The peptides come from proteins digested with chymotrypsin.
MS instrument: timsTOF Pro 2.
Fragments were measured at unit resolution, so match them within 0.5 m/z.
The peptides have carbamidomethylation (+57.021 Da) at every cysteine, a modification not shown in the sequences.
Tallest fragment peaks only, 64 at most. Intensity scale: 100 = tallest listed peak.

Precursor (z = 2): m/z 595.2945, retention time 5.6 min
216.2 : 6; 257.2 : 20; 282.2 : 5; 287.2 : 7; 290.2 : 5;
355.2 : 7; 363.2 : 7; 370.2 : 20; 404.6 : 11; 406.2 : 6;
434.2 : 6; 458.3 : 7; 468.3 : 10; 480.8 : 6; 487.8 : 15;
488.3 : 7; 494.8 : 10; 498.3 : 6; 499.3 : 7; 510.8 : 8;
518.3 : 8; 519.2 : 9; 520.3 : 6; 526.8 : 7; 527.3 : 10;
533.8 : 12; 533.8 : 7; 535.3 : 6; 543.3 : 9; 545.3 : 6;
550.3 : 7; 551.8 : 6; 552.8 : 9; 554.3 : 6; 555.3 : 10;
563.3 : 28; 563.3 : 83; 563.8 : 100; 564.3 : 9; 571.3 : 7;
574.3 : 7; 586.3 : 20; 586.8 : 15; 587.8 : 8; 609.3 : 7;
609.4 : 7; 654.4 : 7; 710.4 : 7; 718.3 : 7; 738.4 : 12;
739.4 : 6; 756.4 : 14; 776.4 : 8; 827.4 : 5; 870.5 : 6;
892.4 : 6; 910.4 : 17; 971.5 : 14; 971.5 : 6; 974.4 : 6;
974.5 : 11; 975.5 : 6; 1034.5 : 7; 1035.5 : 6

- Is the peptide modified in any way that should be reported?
  Yes. Modification entry: oxidation on M3.

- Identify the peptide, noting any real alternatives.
  SKM[Oxidation]AEEKLTH
ID confidence: 99%

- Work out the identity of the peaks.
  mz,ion
216.2,b2+
257.2,y2+
363.2,b3+
370.2,y3+
406.2,a4+
434.2,b4+
487.8,y8++
498.3,y4+
535.3,a5+
545.3,b5-H2O+
551.8,y9++
563.3,b5+
586.3,p-H2O++
609.4,y5-H2O+
738.4,y6-H2O+
756.4,y6+
827.4,y7+
974.5,y8+
975.5,y8+ 13C
1034.5,b9+
1035.5,b9+ 13C

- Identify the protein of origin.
  Stathmin (STMN1, P16949), residues 94 to 103.

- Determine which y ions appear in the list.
  y2, y3, y4, y6, y7, y8 and y9.

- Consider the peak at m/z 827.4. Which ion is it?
  m/z 827.4 = y7+; the last 7 residues (AEEKLTH), charge 1+.